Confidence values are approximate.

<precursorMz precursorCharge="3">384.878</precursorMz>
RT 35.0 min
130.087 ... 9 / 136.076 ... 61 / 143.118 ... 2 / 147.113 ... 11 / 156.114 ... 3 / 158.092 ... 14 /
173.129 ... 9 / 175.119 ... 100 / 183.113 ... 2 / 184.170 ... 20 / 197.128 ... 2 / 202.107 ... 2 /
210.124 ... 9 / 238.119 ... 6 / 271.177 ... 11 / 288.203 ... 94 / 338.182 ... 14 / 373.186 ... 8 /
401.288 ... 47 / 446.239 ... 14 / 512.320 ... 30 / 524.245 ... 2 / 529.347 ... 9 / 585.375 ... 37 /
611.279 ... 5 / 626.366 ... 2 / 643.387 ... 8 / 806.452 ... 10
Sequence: M[Oxidation]AKYNQLLR
Confidence: 99%
Modified residues: oxidation on M1
Calculated mass: 1151.6121 Da
Backbone bonds with an ion: 6 of 8
Annotation: {"175.119": "y1", "288.203": "y2", "401.288": "y3", "529.347": "y4", "643.387": "y5", "806.452": "y6", "158.092": "y1-NH3", "271.177": "y2-NH3", "512.320": "y4-NH3", "626.366": "y5-NH3", "446.239": "b4-CH4SO", "136.076": "immonium Y"}

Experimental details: Protease: trypsin. Measured on Q Exactive.